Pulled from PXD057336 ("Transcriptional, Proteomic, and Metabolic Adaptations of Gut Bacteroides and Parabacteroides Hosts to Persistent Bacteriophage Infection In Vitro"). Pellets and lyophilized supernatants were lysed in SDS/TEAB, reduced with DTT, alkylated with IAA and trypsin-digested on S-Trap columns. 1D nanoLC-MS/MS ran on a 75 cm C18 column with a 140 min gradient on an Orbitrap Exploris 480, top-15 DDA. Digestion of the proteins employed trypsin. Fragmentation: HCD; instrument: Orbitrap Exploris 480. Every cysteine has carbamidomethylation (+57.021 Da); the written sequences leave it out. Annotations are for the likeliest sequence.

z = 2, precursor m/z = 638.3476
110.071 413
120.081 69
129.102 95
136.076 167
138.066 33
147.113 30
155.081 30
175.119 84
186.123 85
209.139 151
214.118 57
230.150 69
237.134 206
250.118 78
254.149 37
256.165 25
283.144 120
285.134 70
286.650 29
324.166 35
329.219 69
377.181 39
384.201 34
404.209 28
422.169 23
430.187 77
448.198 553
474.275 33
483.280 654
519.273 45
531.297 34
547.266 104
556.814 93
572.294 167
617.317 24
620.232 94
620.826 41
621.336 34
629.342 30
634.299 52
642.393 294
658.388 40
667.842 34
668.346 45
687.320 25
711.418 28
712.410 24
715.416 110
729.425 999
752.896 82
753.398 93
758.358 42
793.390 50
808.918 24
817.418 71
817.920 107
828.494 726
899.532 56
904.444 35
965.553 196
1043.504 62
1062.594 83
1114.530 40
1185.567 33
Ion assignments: 175.12 y1, 642.39 y6, 729.43 y7, 828.49 y8, 965.55 y9, 483.28 y9^2, 556.81 y10^2, 448.20 b3, 547.27 b4, 634.30 b5, 711.42 y7-H2O, 474.28 y9-H2O^2, 430.19 b3-H2O, 283.14 a2, 519.27 a4, 629.34 precursor-H2O^2, 209.14 int HV-CO, 237.13 int HV, 285.13 int FH, 324.17 int HVS, 384.20 int FHV, 110.07 imm(H), 120.08 imm(F), 136.08 imm(Y)
Putative peptide: YFHVSPSIGIR (99%)
Formula: C60H90N16O15
Calculated monoisotopic mass: 1274.6772 Da
Precursor error: +2.7 ppm
Intensity explained: 71%
Bonds covered: 6 of 10
Neutral mass: 1274.681 Da
Peptide ends: one end was not made by the enzyme
Order not fixed by the main ion series: P6-I10